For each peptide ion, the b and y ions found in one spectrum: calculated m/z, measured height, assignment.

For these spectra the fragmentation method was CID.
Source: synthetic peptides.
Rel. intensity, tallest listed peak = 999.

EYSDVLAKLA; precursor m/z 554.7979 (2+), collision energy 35
203.1390 | 390 (y2)
293.1132 | 110 (b2)
331.2340 | 639 (y3)
365.2289 | 40 (y7^2)
380.1452 | 50 (b3)
402.2711 | 709 (y4)
408.7449 | 120 (y8^2)
453.7320 | 180 (b8^2)
490.2766 | 160 (y9^2)
495.1722 | 180 (b4)
510.2740 | 669 (b9^2)
515.3552 | 999 (y5)
594.2406 | 180 (b5)
614.4236 | 210 (y6)
707.3246 | 210 (b6)
729.4505 | 110 (y7)
778.3618 | 300 (b7)
816.4825 | 360 (y8)
906.4567 | 599 (b8)
979.5459 | 20 (y9)
1019.5408 | 80 (b9)

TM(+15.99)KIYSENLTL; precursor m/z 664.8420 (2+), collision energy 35
233.1496 | 170 (y2)
249.0903 | 40 (b2)
346.2336 | 30 (y3)
377.1853 | 90 (b3)
435.2073 | 10 (b7^2)
460.2766 | 70 (y4)
490.2694 | 190 (b4)
492.2288 | 50 (b8^2)
540.8004 | 50 (y9^2)
548.7708 | 250 (b9^2)
589.3192 | 200 (y5)
599.2946 | 999 (b10^2)
653.3327 | 370 (b5)
676.3512 | 70 (y6)
740.3647 | 50 (b6)
839.4146 | 140 (y7)
869.4073 | 190 (b7)
952.4986 | 40 (y8)
983.4503 | 110 (b8)
1080.5935 | 110 (y9)
1096.5343 | 370 (b9)
1197.5820 | 20 (b10)

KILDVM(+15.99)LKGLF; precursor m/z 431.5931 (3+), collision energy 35
166.0863 | 200 (y1)
242.1863 | 10 (b2)
285.1865 | 10 (b5^2)
289.1891 | 10 (y5^2)
336.1918 | 30 (y3)
355.2704 | 30 (b3)
358.7042 | 260 (b6^2)
362.7068 | 190 (y6^2)
412.2409 | 260 (y7^2)
415.2462 | 40 (b7^2)
464.2867 | 70 (y4)
470.2973 | 160 (b4)
479.2937 | 50 (b8^2)
507.8044 | 20 (b9^2)
526.2964 | 20 (y9^2)
564.3465 | 999 (b10^2)
569.3657 | 190 (b5)
577.3708 | 300 (y5)
582.8385 | 10 (y10^2)
716.4011 | 30 (b6)
724.4062 | 30 (y6)
829.4852 | 20 (b7)

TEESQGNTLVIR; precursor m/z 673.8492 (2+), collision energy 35
231.0975 | 170 (b2)
288.2030 | 380 (y2)
360.1401 | 170 (b3)
387.2714 | 440 (y3)
447.1722 | 80 (b4)
450.7667 | 20 (y8^2)
494.2827 | 20 (y9^2)
500.3555 | 200 (y4)
558.8040 | 350 (y10^2)
575.2308 | 210 (b5)
601.4032 | 190 (y5)
623.3253 | 10 (y11^2)
632.2522 | 50 (b6)
715.4461 | 160 (y6)
746.2952 | 50 (b7)
772.4676 | 999 (y7)
847.3428 | 60 (b8)
900.5261 | 290 (y8)
960.4269 | 130 (b9)
987.5582 | 500 (y9)
1059.4952 | 220 (b10)
1116.6007 | 370 (y10)
1172.5793 | 180 (b11)

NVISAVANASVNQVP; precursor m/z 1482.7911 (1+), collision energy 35
840.4574 | 60 (b9)
927.4894 | 20 (b10)
1026.5579 | 20 (b11)
1140.6007 | 20 (b12)
1268.6593 | 110 (b13)
1269.6797 | 20 (y13)
1367.7278 | 999 (b14)
1368.7482 | 120 (y14)

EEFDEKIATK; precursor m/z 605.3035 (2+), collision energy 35
248.1605 | 78 (y2)
259.0925 | 78 (b2)
319.1976 | 233 (y3)
345.2133 | 67 (y6^2)
402.7267 | 111 (y7^2)
406.1609 | 33 (b3)
432.2816 | 155 (y4)
446.2083 | 22 (b7^2)
476.2609 | 999 (y8^2)
481.7269 | 67 (b8^2)
521.1878 | 33 (b4)
532.2507 | 211 (b9^2)
540.7822 | 377 (y9^2)
560.3766 | 311 (y5)
650.2304 | 67 (b5)
689.4192 | 566 (y6)
778.3254 | 44 (b6)
804.4462 | 311 (y7)
891.4094 | 78 (b7)
951.5146 | 422 (y8)
962.4465 | 44 (b8)
1063.4943 | 89 (b9)

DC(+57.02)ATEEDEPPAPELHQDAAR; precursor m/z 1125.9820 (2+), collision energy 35
317.1932 | 10 (y3)
432.2201 | 20 (y4)
448.1497 | 20 (b4)
560.2787 | 50 (y5)
577.1923 | 20 (b5)
651.3335 | 210 (y12^2)
697.3376 | 100 (y6)
706.2349 | 50 (b6)
715.8548 | 20 (y13^2)
773.3682 | 10 (y14^2)
810.4217 | 110 (y7)
821.2618 | 80 (b7)
837.8895 | 30 (y15^2)
902.4108 | 10 (y16^2)
939.4643 | 10 (y8)
950.3044 | 120 (b8)
952.9347 | 40 (y17^2)
988.4532 | 60 (y18^2)
1036.5171 | 519 (y9)
1038.9261 | 50 (b19^2)
1047.3572 | 10 (b9)
1068.4685 | 340 (y19^2)
1107.5542 | 80 (y10)
1204.6069 | 130 (y11)
1215.4470 | 90 (b11)
1301.6597 | 999 (y12)
1430.7023 | 210 (y13)
1441.5424 | 10 (b13)
1545.7292 | 60 (y14)
1554.6265 | 20 (b14)
1674.7719 | 30 (y15)
1691.6853 | 30 (b15)
1819.7439 | 20 (b16)
1934.7709 | 40 (b17)